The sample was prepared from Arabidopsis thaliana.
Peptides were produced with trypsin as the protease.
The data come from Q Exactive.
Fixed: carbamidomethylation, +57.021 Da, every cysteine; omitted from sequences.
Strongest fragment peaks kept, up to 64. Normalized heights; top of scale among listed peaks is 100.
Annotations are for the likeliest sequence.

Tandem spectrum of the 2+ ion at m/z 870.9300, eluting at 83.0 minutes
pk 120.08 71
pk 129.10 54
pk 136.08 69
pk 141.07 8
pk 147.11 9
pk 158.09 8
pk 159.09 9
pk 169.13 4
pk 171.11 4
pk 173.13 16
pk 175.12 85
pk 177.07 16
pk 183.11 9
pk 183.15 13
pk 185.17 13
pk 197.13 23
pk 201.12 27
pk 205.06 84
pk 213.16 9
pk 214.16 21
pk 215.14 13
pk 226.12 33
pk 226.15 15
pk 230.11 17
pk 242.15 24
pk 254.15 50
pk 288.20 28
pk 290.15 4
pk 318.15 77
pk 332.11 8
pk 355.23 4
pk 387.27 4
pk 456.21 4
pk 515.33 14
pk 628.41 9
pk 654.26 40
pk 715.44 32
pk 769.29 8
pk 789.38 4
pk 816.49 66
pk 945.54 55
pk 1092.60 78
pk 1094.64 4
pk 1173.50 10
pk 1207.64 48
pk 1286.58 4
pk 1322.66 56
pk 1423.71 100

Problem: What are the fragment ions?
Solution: 175.12 y1 +R, 288.20 y2 +L, 387.27 y3 +V, 515.33 y4 +Q, 628.41 y5 +L, 715.44 y6 +S, 816.49 y7 +T, 945.54 y8 +E, 1092.60 y9 +F, 1207.64 y10 +D, 1322.66 y11 +D, 1423.71 y12 +T, 205.06 b2 +M[+15.9949]G, 318.15 b3 +L, 158.09 y1-NH3, 141.07 b2-CH4SO, 254.15 b3-CH4SO, 177.07 a2, 290.15 a3, 171.11 internal-GL, 173.13 internal-SL-CO, 183.11 internal-SL-H2O, 185.17 internal-VL-CO, 197.13 internal-LT-H2O, 201.12 internal-SL, 213.16 internal-VL, 214.16 internal-LQ-CO, 215.14 internal-LT, 242.15 internal-LQ, 332.11 internal-TDD, 120.08 immonium F

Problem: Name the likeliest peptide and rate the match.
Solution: M[+15.9949]GLTDDFETSLQVLR [very high, 99%]

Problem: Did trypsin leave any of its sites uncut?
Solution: It has none.

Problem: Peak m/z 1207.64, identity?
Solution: The ion y10 gives the peak at m/z 1207.64; it corresponds to the last 10 residues (DFETSLQVLR), charge 1+.

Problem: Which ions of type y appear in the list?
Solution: y1, y2, y3, y4, y5, y6, y7, y8, y9, y10, y11 and y12.